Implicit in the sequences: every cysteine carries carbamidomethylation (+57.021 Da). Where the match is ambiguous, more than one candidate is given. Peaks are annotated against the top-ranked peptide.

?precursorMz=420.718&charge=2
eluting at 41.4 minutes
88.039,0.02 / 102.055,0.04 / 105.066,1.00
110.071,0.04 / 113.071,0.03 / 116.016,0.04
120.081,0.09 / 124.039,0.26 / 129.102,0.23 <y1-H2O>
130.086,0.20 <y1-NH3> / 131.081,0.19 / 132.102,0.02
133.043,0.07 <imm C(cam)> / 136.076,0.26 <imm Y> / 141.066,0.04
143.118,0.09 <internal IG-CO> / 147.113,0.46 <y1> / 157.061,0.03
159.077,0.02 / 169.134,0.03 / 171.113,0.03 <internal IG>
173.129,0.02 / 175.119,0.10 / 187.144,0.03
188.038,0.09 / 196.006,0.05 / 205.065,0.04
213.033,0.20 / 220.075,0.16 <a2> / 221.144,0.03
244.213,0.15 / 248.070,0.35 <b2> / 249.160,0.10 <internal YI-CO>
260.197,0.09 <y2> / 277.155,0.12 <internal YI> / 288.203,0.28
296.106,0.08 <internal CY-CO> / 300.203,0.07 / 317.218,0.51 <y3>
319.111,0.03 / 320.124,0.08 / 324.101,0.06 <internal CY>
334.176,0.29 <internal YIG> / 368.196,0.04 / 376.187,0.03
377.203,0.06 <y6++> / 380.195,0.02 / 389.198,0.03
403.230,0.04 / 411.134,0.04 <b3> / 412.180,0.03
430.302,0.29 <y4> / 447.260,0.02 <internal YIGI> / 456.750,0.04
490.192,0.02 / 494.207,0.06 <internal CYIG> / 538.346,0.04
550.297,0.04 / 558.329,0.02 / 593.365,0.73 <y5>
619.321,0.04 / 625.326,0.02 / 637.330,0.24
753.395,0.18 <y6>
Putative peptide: SCYIGIK
Match probability: 99%
Mods: only the fixed ones
Chemical formula: C37H61N9O11S
Theoretical neutral mass: 839.4211 Da
Protein match: ATP/GTP-binding protein, putative (EHI_008100, C4LYE5)
Order not fixed by the main ion series: none

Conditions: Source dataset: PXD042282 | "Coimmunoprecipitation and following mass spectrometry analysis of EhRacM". Sample organism: Entamoeba histolytica HM-1:IMSS. Enzyme used for proteolysis: trypsin. Recorded on Orbitrap Fusion Lumos.